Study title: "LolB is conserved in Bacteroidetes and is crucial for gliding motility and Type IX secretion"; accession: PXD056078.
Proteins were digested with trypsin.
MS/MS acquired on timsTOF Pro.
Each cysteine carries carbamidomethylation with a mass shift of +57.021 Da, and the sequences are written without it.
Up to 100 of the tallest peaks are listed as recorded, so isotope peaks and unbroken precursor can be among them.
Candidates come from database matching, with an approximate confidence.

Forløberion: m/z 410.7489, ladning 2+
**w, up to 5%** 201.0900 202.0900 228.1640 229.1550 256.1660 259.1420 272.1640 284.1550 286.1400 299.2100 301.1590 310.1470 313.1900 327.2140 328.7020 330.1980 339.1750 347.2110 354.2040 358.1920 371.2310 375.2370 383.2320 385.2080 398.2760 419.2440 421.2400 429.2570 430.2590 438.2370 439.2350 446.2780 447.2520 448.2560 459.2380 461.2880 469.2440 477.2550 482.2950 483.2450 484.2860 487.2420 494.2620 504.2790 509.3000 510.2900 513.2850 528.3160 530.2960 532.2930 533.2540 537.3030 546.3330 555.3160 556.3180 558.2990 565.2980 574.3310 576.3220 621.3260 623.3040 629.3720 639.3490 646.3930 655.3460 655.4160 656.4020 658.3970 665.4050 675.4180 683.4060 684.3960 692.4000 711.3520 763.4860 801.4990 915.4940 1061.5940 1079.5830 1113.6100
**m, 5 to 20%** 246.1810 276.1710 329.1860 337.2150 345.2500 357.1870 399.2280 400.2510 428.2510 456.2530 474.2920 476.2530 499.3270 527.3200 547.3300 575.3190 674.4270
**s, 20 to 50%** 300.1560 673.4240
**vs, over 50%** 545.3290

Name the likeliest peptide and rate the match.
FKAEVVK - 99%

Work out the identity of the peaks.
y2 246.1810
y3 345.2500
y4 474.2920
y5 545.3290
y6 673.4240
y6++ 337.2150
b2 276.1710
b3 347.2110
b4 476.2530
b5 575.3190
y2-NH3 229.1550
y5-H2O 527.3200
y6-H2O 655.4160
y6-NH3 656.4020
y6-NH3++ 328.7020
b2-NH3 259.1420
b6-NH3++ 329.1860
a4 448.2560
int(AEV) 300.1560
int(KAEV) 428.2510
int(AEV) isotope 301.1590
int(KAEV) isotope 429.2570
int(KAEV) 2nd isotope 430.2590
b4 isotope 477.2550
y5 isotope 546.3330
b5 isotope 576.3220
y6 isotope 674.4270

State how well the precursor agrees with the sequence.
The computed m/z is 410.7500; the error is therefore -2.7 ppm.

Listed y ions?
y2, y3, y4, y5 and y6.